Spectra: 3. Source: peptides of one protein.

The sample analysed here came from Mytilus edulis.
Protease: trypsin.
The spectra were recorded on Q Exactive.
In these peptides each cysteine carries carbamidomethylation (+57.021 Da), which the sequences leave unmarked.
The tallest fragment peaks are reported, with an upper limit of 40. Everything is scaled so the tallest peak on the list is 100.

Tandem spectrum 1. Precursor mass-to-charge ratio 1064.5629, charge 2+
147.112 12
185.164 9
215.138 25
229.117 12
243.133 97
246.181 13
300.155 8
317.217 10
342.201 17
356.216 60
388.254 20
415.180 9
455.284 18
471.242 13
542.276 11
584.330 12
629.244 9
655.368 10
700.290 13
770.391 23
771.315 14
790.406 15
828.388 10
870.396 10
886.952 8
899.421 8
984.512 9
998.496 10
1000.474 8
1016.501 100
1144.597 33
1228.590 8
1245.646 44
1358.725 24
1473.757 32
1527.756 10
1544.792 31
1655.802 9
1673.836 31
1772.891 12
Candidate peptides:
1) LEIVEADLTKPESWEAAVK | 99%
Interpreted peaks: 147.112 is y1 | 246.181 is y2 | 317.217 is y3 | 388.254 is y4 | 790.406 is y7 | 1016.501 is y9 | 1144.597 is y10 | 1245.646 is y11 | 1358.725 is y12 | 1473.757 is y13 | 1544.792 is y14 | 1673.836 is y15 | 1772.891 is y16 | 886.952 is y16^2 | 243.133 is b2 | 356.216 is b3 | 455.284 is b4 | 584.330 is b5 | 655.368 is b6 | 770.391 is b7 | 984.512 is b9 | 998.496 is y9-H2O | 1527.756 is y14-NH3 | 215.138 is a2 | 229.117 is internal-VE | 300.155 is internal-VEA | 342.201 is internal-EIV | 415.180 is internal-VEAD | 471.242 is internal-EIVE | 700.290 is internal-PESWEA

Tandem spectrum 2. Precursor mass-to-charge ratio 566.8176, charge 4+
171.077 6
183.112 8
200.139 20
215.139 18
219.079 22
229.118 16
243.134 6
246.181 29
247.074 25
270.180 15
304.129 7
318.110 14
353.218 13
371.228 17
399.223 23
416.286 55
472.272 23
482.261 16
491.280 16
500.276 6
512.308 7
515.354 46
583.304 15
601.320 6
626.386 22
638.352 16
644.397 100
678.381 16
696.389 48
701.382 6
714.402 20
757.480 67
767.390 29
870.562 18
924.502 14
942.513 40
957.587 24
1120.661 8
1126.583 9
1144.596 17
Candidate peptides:
1) EIKETLIDMAYSLIEVGLVK | 99%
Interpreted peaks: 246.181 is y2 | 416.286 is y4 | 515.354 is y5 | 644.397 is y6 | 757.480 is y7 | 870.562 is y8 | 957.587 is y9 | 1120.661 is y10 | 243.134 is b2 | 371.228 is b3 | 500.276 is b4 | 601.320 is b5 | 714.402 is b6 | 942.513 is b8 | 1144.596 is b10 | 626.386 is y6-H2O | 353.218 is b3-H2O | 482.261 is b4-H2O | 583.304 is b5-H2O | 696.389 is b6-H2O | 924.502 is b8-H2O | 1126.583 is b10-H2O | 215.139 is a2 | 219.079 is internal-DM-CO | 229.118 is internal-ID | 247.074 is internal-DM | 270.180 is internal-VGL | 318.110 is internal-DMA | 399.223 is internal-IEVG

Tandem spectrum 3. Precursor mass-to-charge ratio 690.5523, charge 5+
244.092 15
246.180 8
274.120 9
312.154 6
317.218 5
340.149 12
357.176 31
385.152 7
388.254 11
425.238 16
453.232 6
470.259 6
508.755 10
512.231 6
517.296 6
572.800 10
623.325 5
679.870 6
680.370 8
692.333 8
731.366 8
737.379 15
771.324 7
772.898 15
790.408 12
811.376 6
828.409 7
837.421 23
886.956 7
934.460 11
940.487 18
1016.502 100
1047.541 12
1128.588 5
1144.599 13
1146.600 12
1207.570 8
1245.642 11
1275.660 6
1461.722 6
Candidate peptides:
1) LNELCPEAEHKLEIVEADLTKPESWEAAVK | 99%
Interpreted peaks: 246.180 is y2 | 317.218 is y3 | 388.254 is y4 | 517.296 is y5 | 790.408 is y7 | 1016.502 is y9 | 508.755 is y9^2 | 1144.599 is y10 | 572.800 is y10^2 | 1245.642 is y11 | 623.325 is y11^2 | 679.870 is y12^2 | 737.379 is y13^2 | 772.898 is y14^2 | 837.421 is y15^2 | 886.956 is y16^2 | 940.487 is y25^3 | 357.176 is b3 | 470.259 is b4 | 828.409 is y15-H2O^2 | 340.149 is b3-NH3 | 453.232 is b4-NH3 | 244.092 is internal-NE | 274.120 is internal-LC | 692.333 is internal-PEAEHK | 680.370 is y12^2+i

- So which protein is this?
  NAD-dependent epimerase/dehydratase domain-containing protein (MEDL_32712, A0A8S3SEA7).

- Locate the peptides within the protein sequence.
  LNELCPEAEHKLEIVEADLTKPESWEAAVK (50-79), LEIVEADLTKPESWEAAVK (61-79), EIKETLIDMAYSLIEVGLVK (331-350).

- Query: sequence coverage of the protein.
  Of the 450 residues in the protein, the peptides cover 50, or 11%.